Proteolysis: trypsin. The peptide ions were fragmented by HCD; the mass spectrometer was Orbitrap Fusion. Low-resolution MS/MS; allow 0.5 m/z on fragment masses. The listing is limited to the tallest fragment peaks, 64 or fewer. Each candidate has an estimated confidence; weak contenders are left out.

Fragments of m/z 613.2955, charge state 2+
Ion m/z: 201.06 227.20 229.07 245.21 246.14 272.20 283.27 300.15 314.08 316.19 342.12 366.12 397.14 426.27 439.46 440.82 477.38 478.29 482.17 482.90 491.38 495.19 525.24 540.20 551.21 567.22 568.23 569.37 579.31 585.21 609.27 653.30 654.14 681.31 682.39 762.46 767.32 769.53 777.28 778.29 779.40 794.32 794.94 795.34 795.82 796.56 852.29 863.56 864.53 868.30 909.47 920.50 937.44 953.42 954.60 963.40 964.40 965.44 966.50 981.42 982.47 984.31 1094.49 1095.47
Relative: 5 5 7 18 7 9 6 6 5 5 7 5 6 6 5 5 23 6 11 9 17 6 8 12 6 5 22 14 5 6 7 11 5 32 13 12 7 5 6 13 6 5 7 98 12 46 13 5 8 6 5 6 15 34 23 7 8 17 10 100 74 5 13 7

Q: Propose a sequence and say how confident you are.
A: DAEDHINWLL
Confidence in the match: 95%

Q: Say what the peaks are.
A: y2 (245.21); b3 (316.19); b5 (568.23); b6 (681.31); b8 (981.42); b8²⁺ (491.38); b9 (1094.49); y2-H2O (227.20); b7-H2O (777.28); b7-NH3 (778.29); b8-H2O (963.40); b8-NH3 (964.40); a5 (540.20); a6 (653.30); a7 (767.32); a8 (953.42); b7 or y6 (795.34); b6 13C (682.39); b7-NH3 13C (779.40); b8 13C (982.47); b9 13C (1095.47)

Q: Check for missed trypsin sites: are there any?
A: No site was missed.